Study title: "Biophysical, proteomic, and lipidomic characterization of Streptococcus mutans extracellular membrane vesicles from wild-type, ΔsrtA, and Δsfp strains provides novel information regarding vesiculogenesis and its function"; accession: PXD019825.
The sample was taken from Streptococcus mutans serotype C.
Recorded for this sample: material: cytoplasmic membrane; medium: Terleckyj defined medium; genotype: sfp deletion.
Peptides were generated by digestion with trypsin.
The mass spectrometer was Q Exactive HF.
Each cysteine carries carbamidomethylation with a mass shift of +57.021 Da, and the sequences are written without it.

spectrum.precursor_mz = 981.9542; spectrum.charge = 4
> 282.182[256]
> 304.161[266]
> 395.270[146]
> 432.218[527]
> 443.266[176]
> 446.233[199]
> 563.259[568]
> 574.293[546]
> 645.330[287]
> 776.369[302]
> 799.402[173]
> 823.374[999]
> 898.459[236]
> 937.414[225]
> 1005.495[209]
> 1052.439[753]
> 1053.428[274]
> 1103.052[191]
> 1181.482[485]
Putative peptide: TKEVNAESALKEVTDM[+15.9949]FVTLFENMEDNPYMQER [uncertain] / TKEVNAESALKEVTDMFVTLFENM[+15.9949]EDNPYMQER [outside chance]
Precursor neutral mass: 3923.788 Da
Peak assignments for the first candidate:
- 304.161: y2
- 432.218: y3
- 563.259: y4
- 799.402: b15-H2O++
- 823.374: y6
- 937.414: y7
- 1052.439: y8
- 1103.052: b20-H2O++
- 1181.482: y9